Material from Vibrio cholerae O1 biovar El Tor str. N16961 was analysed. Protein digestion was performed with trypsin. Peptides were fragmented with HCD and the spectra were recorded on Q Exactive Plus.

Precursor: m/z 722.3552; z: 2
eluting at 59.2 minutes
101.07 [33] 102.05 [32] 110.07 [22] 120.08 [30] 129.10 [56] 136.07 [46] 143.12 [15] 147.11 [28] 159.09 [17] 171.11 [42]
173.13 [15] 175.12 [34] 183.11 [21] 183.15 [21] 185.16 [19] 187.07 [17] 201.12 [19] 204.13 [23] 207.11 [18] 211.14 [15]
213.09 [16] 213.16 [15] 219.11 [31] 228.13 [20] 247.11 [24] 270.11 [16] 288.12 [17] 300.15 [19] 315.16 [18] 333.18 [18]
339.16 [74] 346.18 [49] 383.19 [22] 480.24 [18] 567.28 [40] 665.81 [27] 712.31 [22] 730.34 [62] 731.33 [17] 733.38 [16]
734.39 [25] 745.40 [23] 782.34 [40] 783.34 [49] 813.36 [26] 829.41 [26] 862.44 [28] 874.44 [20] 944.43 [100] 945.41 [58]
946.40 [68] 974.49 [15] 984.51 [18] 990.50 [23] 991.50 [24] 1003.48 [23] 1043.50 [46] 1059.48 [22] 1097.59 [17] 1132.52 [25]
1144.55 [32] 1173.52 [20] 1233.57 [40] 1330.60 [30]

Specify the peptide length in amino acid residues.
Its length is 13 residues.

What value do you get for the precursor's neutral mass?
1442.696 Da, where the mass equals 2 times (m/z − 1.00728).

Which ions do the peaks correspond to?
147.11: y1 +K | 204.13: y2 +G | 333.18: y3 +E | 480.24: y4 +F | 567.28: y5 +S | 730.34: y6 +Y | 829.41: y7 +V | 944.43: y8 +D | 1043.50: y9 +V | 1144.55: y10 +T | 1330.60: y12 +GE | 665.81: y12 2+ | 171.11: b2 +LG | 300.15: b3 +E | 129.10: y1-H2O | 315.16: y3-H2O | 383.19: b4-H2O | 143.12: a2 | 270.11: internal-GET-H2O | 288.12: internal-GET | 102.05: E immonium | 120.08: F immonium | 136.07: Y immonium

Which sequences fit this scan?
LGETVDVYSFEGK (99%)